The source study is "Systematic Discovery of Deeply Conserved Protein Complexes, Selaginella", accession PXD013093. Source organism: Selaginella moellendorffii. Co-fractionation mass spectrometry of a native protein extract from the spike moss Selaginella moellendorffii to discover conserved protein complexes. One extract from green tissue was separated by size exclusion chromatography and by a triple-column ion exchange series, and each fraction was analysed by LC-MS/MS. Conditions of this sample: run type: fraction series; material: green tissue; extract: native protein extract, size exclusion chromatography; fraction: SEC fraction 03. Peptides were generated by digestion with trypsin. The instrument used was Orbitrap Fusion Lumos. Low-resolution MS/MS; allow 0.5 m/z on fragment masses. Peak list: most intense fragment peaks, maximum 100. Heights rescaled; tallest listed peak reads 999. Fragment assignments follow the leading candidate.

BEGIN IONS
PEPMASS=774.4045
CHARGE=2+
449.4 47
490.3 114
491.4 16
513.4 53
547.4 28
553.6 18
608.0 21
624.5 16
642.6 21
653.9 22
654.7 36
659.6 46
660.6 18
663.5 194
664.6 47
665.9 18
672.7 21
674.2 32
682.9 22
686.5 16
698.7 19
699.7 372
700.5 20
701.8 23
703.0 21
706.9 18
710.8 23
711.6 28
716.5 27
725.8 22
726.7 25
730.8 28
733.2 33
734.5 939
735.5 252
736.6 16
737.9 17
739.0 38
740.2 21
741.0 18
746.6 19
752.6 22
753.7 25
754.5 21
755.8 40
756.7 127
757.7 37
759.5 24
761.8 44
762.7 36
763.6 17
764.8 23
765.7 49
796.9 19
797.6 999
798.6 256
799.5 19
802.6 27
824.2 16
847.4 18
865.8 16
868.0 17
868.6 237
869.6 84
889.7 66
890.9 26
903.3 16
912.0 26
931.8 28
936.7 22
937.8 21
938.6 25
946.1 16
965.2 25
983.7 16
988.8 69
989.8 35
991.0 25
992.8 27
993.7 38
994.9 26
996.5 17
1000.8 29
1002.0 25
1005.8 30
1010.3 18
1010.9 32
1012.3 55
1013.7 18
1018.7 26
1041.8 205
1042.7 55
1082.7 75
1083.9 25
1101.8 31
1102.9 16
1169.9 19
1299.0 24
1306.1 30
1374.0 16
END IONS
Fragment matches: no ion series assigned
Call: no peptide assigned
Observed mass: 1546.794 Da